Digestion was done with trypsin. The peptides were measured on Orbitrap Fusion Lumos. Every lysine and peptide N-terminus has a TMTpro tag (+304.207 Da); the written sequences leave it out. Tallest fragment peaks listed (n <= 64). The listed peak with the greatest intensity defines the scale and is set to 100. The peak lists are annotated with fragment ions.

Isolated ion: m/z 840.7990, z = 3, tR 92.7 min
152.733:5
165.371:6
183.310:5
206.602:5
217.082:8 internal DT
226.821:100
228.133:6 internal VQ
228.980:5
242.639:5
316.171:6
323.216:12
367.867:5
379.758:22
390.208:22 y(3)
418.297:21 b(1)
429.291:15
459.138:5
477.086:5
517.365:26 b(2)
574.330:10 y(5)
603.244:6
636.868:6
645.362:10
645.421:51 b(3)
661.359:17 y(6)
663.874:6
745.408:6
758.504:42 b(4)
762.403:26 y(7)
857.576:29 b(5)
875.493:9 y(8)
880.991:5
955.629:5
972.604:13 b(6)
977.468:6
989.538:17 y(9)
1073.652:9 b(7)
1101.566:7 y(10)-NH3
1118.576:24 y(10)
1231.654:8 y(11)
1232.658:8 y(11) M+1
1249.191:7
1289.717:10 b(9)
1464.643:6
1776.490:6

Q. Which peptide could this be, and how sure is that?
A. IVQLVDTDTIENLTSALSQR, almost certain

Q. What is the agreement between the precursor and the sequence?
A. The theoretical m/z is 840.7995, which gives an error of -0.6 ppm.

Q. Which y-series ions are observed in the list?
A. y3, y5, y6, y7, y8, y9, y10 and y11.